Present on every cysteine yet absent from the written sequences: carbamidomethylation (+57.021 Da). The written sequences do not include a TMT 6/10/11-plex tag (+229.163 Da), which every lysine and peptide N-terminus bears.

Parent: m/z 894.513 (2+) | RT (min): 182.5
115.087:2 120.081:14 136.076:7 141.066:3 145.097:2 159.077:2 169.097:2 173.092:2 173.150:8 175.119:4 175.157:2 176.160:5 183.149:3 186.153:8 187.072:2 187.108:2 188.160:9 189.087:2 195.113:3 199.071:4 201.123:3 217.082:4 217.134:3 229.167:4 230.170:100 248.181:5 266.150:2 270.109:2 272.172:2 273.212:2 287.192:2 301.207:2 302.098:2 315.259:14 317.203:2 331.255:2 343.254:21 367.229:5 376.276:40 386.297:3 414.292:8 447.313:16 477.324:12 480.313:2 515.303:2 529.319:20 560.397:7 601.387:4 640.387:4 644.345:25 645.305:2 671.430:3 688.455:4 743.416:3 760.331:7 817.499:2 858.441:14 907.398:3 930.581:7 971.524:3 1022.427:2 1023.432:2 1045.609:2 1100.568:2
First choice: LADDVDLEQLAK
Confidence: 99%
Next best: -
Modifications: only the fixed ones | Formula: C73[13C]8H136N16[15N]2O26 | Monoisotopic mass: 1787.0082 Da | Matched intensity: 65% | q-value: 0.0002 | Measured neutral mass: 1787.011 Da | Residues the ladder does not order: none
Ion assignments:
int(AD-CO)	159.077
int(AD)	187.072
cleaved tag	230.170
int(ADD)	302.098
a1	315.259
b1	343.254
y1	376.276
a2	386.297
b2	414.292
y2	447.313
b3	529.319
y3	560.397
b4	644.345
y4-NH3	671.430
y4	688.455
b5	743.416
y5	817.499
b6	858.441
y6	930.581
b7	971.524
y7	1045.609
b8	1100.568

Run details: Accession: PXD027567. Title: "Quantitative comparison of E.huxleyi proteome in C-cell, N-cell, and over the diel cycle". Material from Emiliania huxleyi was analysed. Digestion enzyme: trypsin. MS/MS on Q Exactive HF, fragmentation by HCD.